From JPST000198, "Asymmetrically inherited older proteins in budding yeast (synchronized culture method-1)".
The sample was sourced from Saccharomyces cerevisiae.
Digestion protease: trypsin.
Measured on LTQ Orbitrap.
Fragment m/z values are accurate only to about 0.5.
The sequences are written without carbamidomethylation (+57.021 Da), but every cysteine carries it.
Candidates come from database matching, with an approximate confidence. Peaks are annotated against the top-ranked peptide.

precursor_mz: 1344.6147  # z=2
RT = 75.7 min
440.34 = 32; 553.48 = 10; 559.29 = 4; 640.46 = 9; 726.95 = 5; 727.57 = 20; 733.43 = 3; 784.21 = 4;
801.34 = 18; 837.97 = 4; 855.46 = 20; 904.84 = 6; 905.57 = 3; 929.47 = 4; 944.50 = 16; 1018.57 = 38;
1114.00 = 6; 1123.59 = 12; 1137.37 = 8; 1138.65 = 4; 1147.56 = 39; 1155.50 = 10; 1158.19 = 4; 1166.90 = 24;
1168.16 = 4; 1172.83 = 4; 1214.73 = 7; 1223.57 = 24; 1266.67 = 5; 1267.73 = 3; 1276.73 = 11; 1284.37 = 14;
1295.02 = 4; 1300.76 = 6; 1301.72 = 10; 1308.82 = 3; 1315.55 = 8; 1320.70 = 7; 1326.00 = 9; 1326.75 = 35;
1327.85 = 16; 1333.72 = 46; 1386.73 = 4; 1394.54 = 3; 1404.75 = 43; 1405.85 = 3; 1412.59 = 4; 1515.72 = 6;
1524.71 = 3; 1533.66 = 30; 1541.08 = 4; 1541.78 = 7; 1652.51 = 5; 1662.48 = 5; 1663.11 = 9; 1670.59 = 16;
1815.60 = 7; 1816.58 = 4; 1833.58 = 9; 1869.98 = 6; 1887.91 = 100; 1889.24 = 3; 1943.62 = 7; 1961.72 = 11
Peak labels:
440.34: y4
553.48: y5 +L
640.46: y6 +S
727.57: y7 +S
855.46: y8 +Q
1018.57: y9 +Y
1147.56: y10 +E
1276.73: y11 +E
1333.72: y12 +G
1404.75: y13 +A
1533.66: y14 +E
1887.91: y17 +PQE
944.50: y17^2
1123.59: y20^2 +NED
1166.90: y21^2 +S
1223.57: y22^2 +L
801.34: b7
1155.50: b10 +PQE
1284.37: b11 +E
1412.59: b13 +AG
1541.78: b14 +E
1670.59: b15 +E
1833.58: b16 +Y
1961.72: b17 +Q
1315.55: y12-H2O
1386.73: y13-H2O
1515.72: y14-H2O
1869.98: y17-H2O
1158.19: y21-H2O^2
1214.73: y22-H2O^2
784.21: b7-NH3
1137.37: b10-H2O
1138.65: b10-NH3
1266.67: b11-H2O
1394.54: b13-H2O
1524.71: b14-NH3
1815.60: b16-H2O
1405.85: y13 iso1
1816.58: b16-H2O iso1
Candidate: EILSNEDPQEEAGEEYQSSLPAPR
Chance of being right: 0.99
Other contenders: -
Modifications: none
Elemental formula: C113H174N30O46
Precursor mass error: -1.9 ppm
Matched intensity: 79%
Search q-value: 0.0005
Taxon: Saccharomyces cerevisiae